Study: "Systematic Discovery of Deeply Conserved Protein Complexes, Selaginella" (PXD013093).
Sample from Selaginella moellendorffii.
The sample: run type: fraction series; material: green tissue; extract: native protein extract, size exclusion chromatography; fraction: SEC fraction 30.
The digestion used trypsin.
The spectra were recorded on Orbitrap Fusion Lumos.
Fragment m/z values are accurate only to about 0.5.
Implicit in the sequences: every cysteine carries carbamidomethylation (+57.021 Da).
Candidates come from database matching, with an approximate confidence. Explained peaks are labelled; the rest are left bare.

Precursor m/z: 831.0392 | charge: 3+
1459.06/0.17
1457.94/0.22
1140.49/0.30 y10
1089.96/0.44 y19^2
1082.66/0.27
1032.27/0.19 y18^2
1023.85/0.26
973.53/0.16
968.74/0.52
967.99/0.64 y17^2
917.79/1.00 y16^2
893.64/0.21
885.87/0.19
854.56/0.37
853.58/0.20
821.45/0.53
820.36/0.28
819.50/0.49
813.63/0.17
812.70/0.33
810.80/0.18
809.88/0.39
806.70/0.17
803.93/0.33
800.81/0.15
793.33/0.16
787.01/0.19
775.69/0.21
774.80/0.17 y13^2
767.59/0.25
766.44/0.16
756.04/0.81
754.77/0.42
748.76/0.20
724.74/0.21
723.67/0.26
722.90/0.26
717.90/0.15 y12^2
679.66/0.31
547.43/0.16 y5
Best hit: DPTDQTGIDNFM(ox)VHELDGTQNK (very likely)
Mods: oxidation on M12 | Molecular formula: C103H159N29O41S | Calculated monoisotopic mass: 2490.0969 Da | Error: -0.5 ppm | Matched intensity: 25% | Bond coverage: 8 of 21 | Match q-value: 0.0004 | Residues whose order the peaks leave open: D1-T3, G7-D9, F11-M12, V13-D17, G18-K22